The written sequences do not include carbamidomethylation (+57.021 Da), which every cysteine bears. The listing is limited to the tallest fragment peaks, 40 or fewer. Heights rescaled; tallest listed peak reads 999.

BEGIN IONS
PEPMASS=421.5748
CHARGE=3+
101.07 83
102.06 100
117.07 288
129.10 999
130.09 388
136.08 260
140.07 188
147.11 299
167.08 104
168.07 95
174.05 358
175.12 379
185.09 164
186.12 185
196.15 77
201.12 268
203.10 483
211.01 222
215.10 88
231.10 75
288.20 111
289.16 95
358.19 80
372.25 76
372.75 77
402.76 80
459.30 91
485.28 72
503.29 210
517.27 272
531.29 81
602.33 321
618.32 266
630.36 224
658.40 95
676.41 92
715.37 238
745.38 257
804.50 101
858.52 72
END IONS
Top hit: TEDIKRPYLK - 99%
Mods: none; Mass error: -0.4 ppm; Share of listed intensity explained: 37%; Cleavages seen: 5 of 9; Source protein: 60S ribosomal protein L20 (NCU08389, V5IQT8); Protein's organism: Neurospora crassa; Observed mass: 1261.703 Da; Order not shown by the fragments: T1-E2, R6-L9
Annotated peaks: immonium E (102.06), y1-H2O (129.10), y1-NH3 (130.09), immonium Y (136.08), y1 (147.11), a2 (203.10), b2 (231.10), y6 2+ (402.76), y7 2+ (459.30), y5 (676.41), y6 (804.50)

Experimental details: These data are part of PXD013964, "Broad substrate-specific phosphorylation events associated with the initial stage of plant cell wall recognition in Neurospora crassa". In terms of species, the sample is from Neurospora crassa. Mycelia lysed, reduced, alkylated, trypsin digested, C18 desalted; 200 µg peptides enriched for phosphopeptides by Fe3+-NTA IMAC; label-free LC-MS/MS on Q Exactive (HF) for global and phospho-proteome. Sample details: strain: FGSC 2489; genotype: wild type; medium: Vogel's salts, pre-grown on 2% sucrose; treatment: D-galacturonic acid + L-rhamnose; dose: 1 mM each; time: 2 minute. The proteins were cleaved with trypsin.